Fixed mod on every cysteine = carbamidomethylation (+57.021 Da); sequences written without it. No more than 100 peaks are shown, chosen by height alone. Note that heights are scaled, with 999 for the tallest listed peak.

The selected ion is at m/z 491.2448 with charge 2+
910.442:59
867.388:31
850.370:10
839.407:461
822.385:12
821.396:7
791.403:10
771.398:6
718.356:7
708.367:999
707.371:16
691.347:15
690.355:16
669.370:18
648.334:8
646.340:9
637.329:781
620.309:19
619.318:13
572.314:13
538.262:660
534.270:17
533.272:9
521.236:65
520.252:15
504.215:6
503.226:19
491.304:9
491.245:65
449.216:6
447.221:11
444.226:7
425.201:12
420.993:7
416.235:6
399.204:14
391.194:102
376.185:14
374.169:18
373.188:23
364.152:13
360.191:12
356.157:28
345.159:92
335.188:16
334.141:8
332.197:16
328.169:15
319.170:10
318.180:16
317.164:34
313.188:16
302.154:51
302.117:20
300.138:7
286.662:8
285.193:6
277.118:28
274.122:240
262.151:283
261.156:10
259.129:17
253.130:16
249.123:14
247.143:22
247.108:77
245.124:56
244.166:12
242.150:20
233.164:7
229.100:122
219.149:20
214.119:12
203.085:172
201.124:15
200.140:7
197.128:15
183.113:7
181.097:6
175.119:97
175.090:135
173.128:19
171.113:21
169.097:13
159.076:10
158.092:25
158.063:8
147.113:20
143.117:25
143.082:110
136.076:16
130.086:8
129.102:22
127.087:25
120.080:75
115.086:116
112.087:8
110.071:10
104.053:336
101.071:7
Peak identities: 708.367 is y6 | 637.329 is y5 | 538.262 is y4 | 839.407 is y7 | 104.053 is imm M | 262.151 is y2 | 274.122 is b3 | 203.085 is internal AM | 175.090 is internal AM-28 | 115.086 is a2 | 143.082 is b2 | 391.194 is y3 | 175.119 is y1 | 345.159 is b4 | 120.080 is imm F | 491.245 is p^2 | 521.236 is y4-17 | 910.442 is y8 | 245.124 is y2-17 | 302.154 is internal MAV | 317.164 is a4 | 277.118 is internal FE | 158.092 is y1-17 | 143.117 is internal AV-28 | 373.188 is internal AMAV | 247.143 is internal VF | 171.113 is internal AV | 219.149 is internal VF-28 | 620.309 is y5-17 | 374.169 is y3-17 | 318.180 is internal AVF | 690.355 is y6-18 | 520.252 is y4-18 | 691.347 is y6-17 | 249.123 is internal FE-28 | 376.185 is internal VFE | 619.318 is y5-18 | 364.152 is internal FES | 822.385 is y7-17 | 447.221 is internal AVFE | 319.170 is y5^2 | 112.087 is imm R-17 | 821.396 is y7-18 | 444.226 is b5 | 416.235 is a5
Top hit: AAMAVFESR (prob. 99%)
PTMs: none | Formula: C42H68N12O13S | Precursor mass error: +0.1 ppm | Cleavages seen: 8 of 8 | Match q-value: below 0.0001 | Residues whose order the peaks leave open: none

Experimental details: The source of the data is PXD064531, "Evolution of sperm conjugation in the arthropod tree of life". The study traces how sperm conjugation evolved across arthropods and uses comparative proteomics of spermatostyles (sperm conjugate structures) from true bugs to test for molecular convergence with beetles. Spermatostyles pooled from several males were prepared in two replicate samples per species, each split into four gel slices. Sample details: organism: Cuerna striata; material: spermatostyles (pooled from several males); extract: SDS-PAGE gel slice, in-gel tryptic digest; fraction: gel slice 4. Proteins were cut into peptides with trypsin. Source instrument: Orbitrap Fusion Lumos.